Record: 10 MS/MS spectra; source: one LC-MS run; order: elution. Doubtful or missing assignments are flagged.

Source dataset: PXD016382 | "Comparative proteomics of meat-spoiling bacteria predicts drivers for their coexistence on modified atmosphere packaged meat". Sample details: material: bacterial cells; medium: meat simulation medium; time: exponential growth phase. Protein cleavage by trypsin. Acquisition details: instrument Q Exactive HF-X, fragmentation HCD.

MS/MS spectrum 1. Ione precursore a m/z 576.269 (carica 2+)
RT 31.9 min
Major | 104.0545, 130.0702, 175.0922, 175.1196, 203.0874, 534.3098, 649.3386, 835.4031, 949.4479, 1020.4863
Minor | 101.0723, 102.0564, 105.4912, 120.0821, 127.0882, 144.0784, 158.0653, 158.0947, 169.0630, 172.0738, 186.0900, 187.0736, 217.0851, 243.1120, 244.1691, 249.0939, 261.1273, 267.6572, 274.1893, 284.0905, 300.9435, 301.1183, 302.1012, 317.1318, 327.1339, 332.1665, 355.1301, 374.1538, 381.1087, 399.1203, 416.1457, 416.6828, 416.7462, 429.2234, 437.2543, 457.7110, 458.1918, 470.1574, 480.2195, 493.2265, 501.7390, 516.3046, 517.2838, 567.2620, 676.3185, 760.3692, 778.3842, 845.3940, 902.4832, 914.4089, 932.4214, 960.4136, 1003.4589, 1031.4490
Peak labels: 534.3098 is y4 | 175.0922 is a2 | 949.4479 is y8 | 104.0545 is Imm-M | 203.0874 is b2 | 835.4031 is y7 | 649.3386 is y5 | 1020.4863 is y9 | 175.1196 is y1 | 1003.4589 is y9-NH3 | 932.4214 is y8-NH3 | 778.3842 is y6 | 317.1318 is b3 | 172.0738 is internal-NG | 301.1183 is internal-NGE | 186.0900 is internal-AN | 517.2838 is y4-NH3 | 416.1457 is internal-NGED | 437.2543 is y3 | 284.0905 is internal-GED-H2O | 274.1893 is y2 | 501.7390 is y9-H2O 2+ | 374.1538 is b4 | 243.1120 is internal-ANG | 169.0630 is internal-GE-H2O | 144.0784 is internal-NG-CO | 187.0736 is internal-GE | 760.3692 is y6-H2O | 102.0564 is Imm-E | 567.2620 is prec-H2O 2+ | 158.0947 is y1-NH3 | 302.1012 is internal-GED | 261.1273 is internal-PY
Call: MANGEDPYVR (prob. 0.99)
Modifications: none
Stretches of unproven order: none

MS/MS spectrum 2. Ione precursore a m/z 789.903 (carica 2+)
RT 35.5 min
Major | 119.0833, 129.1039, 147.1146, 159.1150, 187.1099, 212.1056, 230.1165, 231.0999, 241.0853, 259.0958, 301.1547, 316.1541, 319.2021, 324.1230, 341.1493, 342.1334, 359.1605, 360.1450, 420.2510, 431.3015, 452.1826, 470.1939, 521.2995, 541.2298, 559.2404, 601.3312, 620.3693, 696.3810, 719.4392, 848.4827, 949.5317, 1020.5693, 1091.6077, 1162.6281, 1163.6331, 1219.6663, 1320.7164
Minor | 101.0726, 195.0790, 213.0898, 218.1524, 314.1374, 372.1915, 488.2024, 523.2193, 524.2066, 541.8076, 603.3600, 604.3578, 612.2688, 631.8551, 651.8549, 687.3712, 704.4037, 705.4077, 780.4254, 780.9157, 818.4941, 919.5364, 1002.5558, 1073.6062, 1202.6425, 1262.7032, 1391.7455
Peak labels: 1020.5693 is y10 | 949.5317 is y9 | 1091.6077 is y11 | 230.1165 is internal-TQ | 541.2298 is b5-H2O | 848.4827 is y8 | 521.2995 is y5 | 259.0958 is b2 | 470.1939 is b4-H2O | 620.3693 is y6 | 342.1334 is b3-H2O | 719.4392 is y7 | 341.1493 is internal-ETQ-H2O | 231.0999 is a2 | 241.0853 is b2-H2O | 420.2510 is y4 | 301.1547 is internal-TQA | 559.2404 is b5 | 1219.6663 is y12 | 319.2021 is y3 | 359.1605 is internal-ETQ | 601.3312 is y12-H2O 2+ | 147.1146 is y1 | 212.1056 is internal-TQ-H2O | 1320.7164 is y13 | 129.1039 is y1-H2O | 360.1450 is b3 | 612.2688 is b6-H2O | 1002.5558 is y10-H2O | 651.8549 is y13-H2O 2+ | 488.2024 is b4 | 101.0726 is Imm-Q | 1073.6062 is y11-H2O | 218.1524 is y2 | 1202.6425 is y12-NH3 | 372.1915 is internal-TQAA
Call: EETQAATEVVTTTAK (prob. 0.90)
Modifications: none
Stretches of unproven order: none

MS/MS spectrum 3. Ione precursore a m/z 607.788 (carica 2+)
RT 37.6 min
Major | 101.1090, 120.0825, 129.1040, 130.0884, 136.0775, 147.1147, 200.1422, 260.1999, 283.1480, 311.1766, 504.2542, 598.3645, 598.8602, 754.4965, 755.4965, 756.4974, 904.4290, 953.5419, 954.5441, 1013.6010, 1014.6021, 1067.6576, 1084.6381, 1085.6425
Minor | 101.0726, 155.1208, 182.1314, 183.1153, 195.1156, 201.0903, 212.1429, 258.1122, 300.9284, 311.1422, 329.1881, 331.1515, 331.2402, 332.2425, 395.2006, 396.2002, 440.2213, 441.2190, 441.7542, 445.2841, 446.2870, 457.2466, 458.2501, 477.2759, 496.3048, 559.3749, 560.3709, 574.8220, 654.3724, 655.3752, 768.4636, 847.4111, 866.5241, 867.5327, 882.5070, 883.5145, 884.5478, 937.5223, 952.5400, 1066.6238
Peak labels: 129.1040 is y1-H2O | 283.1480 is a2 | 147.1147 is y1 | 136.0775 is Imm-Y | 904.4290 is y9 | 120.0825 is Imm-F | 130.0884 is y1-NH3 | 504.2542 is y4 | 101.1090 is Imm-K | 311.1422 is b2 | 847.4111 is y8
Call: FYGGATNPMEK (prob. 0.90)
Modifications: none
Stretches of unproven order: F1-Y2, G4-N7, P8-E10

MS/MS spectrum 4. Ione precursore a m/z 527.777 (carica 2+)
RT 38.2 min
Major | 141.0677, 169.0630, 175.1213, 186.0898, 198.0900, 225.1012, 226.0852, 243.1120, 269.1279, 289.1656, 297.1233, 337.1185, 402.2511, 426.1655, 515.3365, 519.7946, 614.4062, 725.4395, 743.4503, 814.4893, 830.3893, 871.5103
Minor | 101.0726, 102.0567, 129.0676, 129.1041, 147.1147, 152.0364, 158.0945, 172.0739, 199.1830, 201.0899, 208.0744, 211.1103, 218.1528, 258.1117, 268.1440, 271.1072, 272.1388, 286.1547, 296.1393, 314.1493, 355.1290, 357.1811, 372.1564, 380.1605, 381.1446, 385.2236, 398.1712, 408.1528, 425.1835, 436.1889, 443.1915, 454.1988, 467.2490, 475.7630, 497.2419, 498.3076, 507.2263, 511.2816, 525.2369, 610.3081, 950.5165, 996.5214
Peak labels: 175.1213 is y1 | 158.0945 is y1-NH3 | 101.0726 is a1
Call: QISTFVM[Oxidation]GR (prob. 0.60)

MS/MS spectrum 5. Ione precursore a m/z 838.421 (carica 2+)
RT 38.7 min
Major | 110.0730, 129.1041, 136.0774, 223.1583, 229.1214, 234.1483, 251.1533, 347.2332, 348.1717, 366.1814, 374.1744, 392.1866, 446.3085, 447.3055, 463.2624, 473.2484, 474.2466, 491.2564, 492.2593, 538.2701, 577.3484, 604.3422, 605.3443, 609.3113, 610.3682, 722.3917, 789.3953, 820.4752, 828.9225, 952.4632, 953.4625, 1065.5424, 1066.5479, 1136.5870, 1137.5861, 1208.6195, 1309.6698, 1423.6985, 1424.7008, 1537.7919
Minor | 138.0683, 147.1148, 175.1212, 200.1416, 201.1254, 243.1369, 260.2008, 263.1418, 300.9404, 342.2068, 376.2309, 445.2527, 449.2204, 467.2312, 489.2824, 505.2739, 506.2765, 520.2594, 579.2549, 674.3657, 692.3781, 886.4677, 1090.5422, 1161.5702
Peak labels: 129.1041 is y1-H2O | 147.1148 is y1 | 886.4677 is y8-H2O | 260.2008 is y2 | 1161.5702 is y11 | 200.1416 is b2 | 1090.5422 is y10
Call: AKEDAAADDADLTELK (prob. 0.90)
Modifications: none
Stretches of unproven order: A1-K2, E3-A5, A7-E14
Another precursor seems to contribute: HIDTAAIYGNEASVGR [z=2] - 175.1212 is y1 | 251.1533 is b2 | 366.1814 is b3 | 467.2312 is b4 | 489.2824 is y5 | 538.2701 is b5 | 609.3113 is b6 | 722.3917 is b7 | 789.3953 is y8 | 952.4632 is y9 | 1065.5424 is y10 | 1136.5870 is y11 | 1423.6985 is y14

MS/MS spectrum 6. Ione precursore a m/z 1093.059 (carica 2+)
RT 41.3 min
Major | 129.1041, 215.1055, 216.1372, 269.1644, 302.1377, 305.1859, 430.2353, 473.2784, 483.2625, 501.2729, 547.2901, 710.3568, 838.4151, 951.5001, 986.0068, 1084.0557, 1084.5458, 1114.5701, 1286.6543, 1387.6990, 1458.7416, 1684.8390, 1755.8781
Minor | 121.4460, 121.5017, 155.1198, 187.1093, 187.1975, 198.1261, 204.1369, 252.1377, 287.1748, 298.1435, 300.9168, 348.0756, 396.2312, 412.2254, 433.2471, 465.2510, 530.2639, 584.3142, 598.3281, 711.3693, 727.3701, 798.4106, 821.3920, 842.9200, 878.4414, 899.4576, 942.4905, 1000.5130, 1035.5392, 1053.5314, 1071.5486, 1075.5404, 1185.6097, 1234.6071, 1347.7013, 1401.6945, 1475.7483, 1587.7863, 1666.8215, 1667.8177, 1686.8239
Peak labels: 501.2729 is b5 | 1684.8390 is y15 | 216.1372 is internal-SK | 483.2625 is b5-H2O | 129.1041 is y1-H2O | 430.2353 is b4 | 986.0068 is y18 2+ | 710.3568 is y6 | 1084.5458 is prec-NH3 2+ | 1755.8781 is y16 | 1114.5701 is y9 | 951.5001 is y8 | 215.1055 is b2 | 547.2901 is y5 | 838.4151 is y7 | 305.1859 is y3 | 1286.6543 is y11 | 1387.6990 is y12 | 1084.0557 is prec-H2O 2+ | 473.2784 is a5 | 1458.7416 is y13 | 302.1377 is b3 | 942.4905 is y17 2+ | 187.1093 is a2 | 1185.6097 is y10 | 204.1369 is y2 | 842.9200 is y15 2+ | 1667.8177 is y15-NH3 | 798.4106 is b8 | 287.1748 is y3-H2O | 198.1261 is internal-SK-H2O | 1071.5486 is b11 | 727.3701 is b7 | 878.4414 is y16 2+ | 1035.5392 is y19 2+ | 412.2254 is b4-H2O | 1234.6071 is b12 | 899.4576 is b9 | 1347.7013 is b13 | 433.2471 is y4 | 1666.8215 is y15-H2O | 821.3920 is y7-NH3 | 598.3281 is b6 | 1475.7483 is b14 | 1587.7863 is y14 | 530.2639 is y5-NH3 | 1000.5130 is b10 | 298.1435 is internal-APE | 1053.5314 is b11-H2O
Call: DVSKAPEATTAYLQYNQTGK (prob. 0.99)
Modifications: none
Stretches of unproven order: G19-K20

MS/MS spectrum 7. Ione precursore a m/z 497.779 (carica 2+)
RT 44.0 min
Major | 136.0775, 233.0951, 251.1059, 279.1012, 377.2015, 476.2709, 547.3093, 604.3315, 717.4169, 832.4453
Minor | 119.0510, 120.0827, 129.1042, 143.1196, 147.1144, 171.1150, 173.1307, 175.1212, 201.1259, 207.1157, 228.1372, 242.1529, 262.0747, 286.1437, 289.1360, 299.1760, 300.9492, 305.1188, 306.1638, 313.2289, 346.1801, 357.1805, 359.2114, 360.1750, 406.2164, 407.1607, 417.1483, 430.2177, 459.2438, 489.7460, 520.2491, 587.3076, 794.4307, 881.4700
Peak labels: 201.1259 is b2 | 881.4700 is y8 | 794.4307 is y7 | 173.1307 is a2 | 406.2164 is y3 | 129.1042 is y1-H2O | 147.1144 is y1 | 120.0827 is Imm-F
Call: ISGAFIMQK (prob. 0.90)
Modifications: none
Stretches of unproven order: G3-I6, M7-Q8
Another precursor seems to contribute: YDIGAVAMR [z=2] - 175.1212 is y1 | 279.1012 is b2 | 306.1638 is y2 | 377.2015 is y3 | 476.2709 is y4 | 520.2491 is b5 | 547.3093 is y5 | 604.3315 is y6 | 717.4169 is y7 | 832.4453 is y8

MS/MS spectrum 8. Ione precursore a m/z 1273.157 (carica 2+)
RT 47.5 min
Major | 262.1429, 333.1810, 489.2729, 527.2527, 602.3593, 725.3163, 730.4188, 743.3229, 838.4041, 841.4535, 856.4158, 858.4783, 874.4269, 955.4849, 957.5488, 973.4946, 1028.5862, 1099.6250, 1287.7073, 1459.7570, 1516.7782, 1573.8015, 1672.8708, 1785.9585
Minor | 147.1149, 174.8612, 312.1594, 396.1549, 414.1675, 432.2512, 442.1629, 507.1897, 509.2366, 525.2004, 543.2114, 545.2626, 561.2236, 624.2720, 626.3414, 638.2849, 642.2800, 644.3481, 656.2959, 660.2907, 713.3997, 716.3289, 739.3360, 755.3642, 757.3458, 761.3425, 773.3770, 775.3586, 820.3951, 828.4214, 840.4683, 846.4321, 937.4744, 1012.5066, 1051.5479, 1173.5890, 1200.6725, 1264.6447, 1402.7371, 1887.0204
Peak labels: 1573.8015 is y17 | 1672.8708 is y18 | 489.2729 is y5 | 858.4783 is y8 | 333.1810 is y3 | 856.4158 is b9-NH3 | 1028.5862 is y10 | 957.5488 is y9 | 602.3593 is y6 | 730.4188 is y7 | 1516.7782 is y16 | 955.4849 is b10-NH3 | 1099.6250 is y11 | 1287.7073 is y13 | 743.3229 is b8-NH3 | 841.4535 is y8-NH3 | 1459.7570 is y15 | 262.1429 is y2 | 1785.9585 is y19 | 432.2512 is y4 | 642.2800 is b7-NH3 | 1264.6447 is prec-NH3 2+ | 1200.6725 is y12 | 147.1149 is y1 | 1402.7371 is y14 | 1887.0204 is y20 | 1051.5479 is y23 2+ | 840.4683 is y8-H2O | 828.4214 is y18-NH3 2+ | 1012.5066 is b11-NH3 | 312.1594 is b3-H2O
Call: VTENGGTTIVGGGDSTAAVQQLGVADK (prob. 0.99)
Modifications: none
Stretches of unproven order: V1-N4, G5-T7

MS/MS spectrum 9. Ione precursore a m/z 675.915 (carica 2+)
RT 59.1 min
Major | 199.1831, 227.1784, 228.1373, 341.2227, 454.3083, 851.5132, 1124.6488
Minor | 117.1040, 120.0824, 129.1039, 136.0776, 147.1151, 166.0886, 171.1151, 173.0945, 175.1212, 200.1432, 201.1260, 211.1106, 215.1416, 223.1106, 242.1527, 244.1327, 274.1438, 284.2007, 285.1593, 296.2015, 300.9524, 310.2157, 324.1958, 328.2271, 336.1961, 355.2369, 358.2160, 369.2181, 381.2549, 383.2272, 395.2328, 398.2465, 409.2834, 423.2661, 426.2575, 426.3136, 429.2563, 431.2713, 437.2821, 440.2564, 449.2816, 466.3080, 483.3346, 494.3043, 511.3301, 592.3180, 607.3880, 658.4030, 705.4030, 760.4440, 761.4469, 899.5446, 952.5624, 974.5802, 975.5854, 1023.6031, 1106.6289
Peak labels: 199.1831 is a2 | 227.1784 is b2 | 1124.6488 is y10 | 851.5132 is y7 | 494.3043 is y4 | 952.5624 is y8 | 1106.6289 is y10-H2O | 1023.6031 is y9 | 369.2181 is y6-NH3 2+ | 592.3180 is internal-PFIAY | 328.2271 is b3 | 310.2157 is b3-H2O | 423.2661 is y3 | 136.0776 is Imm-Y | 429.2563 is internal-PFIA | 274.1438 is internal-TAT | 147.1151 is y1 | 120.0824 is Imm-F | 358.2160 is internal-PFI | 426.2575 is y7 2+ | 381.2549 is b4-H2O | 129.1039 is y1-H2O | 607.3880 is y5 | 705.4030 is internal-PFIAYI
Call: IITATPFIAYIK (prob. 0.99)
Modifications: none
Stretches of unproven order: P6-F7, Y10-I11

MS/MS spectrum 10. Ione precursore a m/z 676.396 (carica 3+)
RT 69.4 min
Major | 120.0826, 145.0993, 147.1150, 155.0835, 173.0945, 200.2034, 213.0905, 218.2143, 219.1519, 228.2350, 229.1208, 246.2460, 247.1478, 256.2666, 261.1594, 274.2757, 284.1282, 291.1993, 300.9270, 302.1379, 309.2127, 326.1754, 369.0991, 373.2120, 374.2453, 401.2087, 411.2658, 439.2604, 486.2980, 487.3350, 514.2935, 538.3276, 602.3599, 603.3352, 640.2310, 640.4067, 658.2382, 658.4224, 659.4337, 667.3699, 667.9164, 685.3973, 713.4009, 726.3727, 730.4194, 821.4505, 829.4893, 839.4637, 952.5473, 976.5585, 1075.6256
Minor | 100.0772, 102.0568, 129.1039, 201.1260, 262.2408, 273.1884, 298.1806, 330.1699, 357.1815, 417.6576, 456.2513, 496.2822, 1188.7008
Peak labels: 976.5585 is y8 | 401.2087 is b4 | 730.4194 is y6 | 326.1754 is internal-IPD | 120.0826 is Imm-F | 829.4893 is y7 | 1075.6256 is y9 | 261.1594 is y2 | 439.2604 is internal-EVIP | 514.2935 is b5 | 839.4637 is b8 | 302.1379 is b3 | 173.0945 is b2 | 284.1282 is b3-H2O | 602.3599 is y5 | 538.3276 is internal-PDIIV | 155.0835 is b2-H2O | 145.0993 is a2 | 726.3727 is b7 | 487.3350 is y4 | 685.3973 is internal-PDIIVF | 821.4505 is b8-H2O | 952.5473 is b9 | 374.2453 is y3 | 147.1150 is y1 | 486.2980 is a5 | 373.2120 is a4 | 129.1039 is y1-H2O | 330.1699 is internal-TEV | 102.0568 is Imm-E | 357.1815 is internal-QDL | 456.2513 is internal-VQDL | 496.2822 is b5-H2O
Call: ATEVIPDIIVFVQDLINK (prob. 0.99)
Modifications: none
Stretches of unproven order: A1-T2, P6-D7